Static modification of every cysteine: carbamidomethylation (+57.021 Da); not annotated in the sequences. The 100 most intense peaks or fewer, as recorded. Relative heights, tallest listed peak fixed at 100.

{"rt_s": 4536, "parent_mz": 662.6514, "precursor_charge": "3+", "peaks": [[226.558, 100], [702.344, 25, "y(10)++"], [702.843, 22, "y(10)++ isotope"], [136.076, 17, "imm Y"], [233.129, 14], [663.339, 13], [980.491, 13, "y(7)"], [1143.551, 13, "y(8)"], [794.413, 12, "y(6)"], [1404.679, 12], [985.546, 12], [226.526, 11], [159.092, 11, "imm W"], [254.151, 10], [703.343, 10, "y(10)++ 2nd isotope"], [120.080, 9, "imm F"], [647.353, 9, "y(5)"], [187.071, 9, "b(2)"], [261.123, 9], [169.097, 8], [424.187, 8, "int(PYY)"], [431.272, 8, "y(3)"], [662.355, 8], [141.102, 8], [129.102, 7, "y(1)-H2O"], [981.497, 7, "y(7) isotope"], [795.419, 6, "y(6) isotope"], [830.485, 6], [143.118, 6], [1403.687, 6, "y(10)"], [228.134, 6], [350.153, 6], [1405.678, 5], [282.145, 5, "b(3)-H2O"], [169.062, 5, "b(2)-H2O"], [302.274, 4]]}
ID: EGIDPAPYYWFTDQRK
Certainty: fairly confident, 90%
Other candidates: none in contention
Chemical formula: C93H128N22O27
Theoretical neutral mass: 1984.9319 Da
Mass error: +0.2 ppm
Explained intensity: 46%
Neutral mass: 1984.932 Da
Order taken from the database: E1-G2, I3-A6, P7-Y8, T12-D13, Q14-K16

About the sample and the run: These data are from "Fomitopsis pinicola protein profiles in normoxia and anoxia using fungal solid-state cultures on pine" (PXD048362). Sample species: Fomitopsis pinicola. The digest was prepared with trypsin. Which instrument? Orbitrap Exploris 480.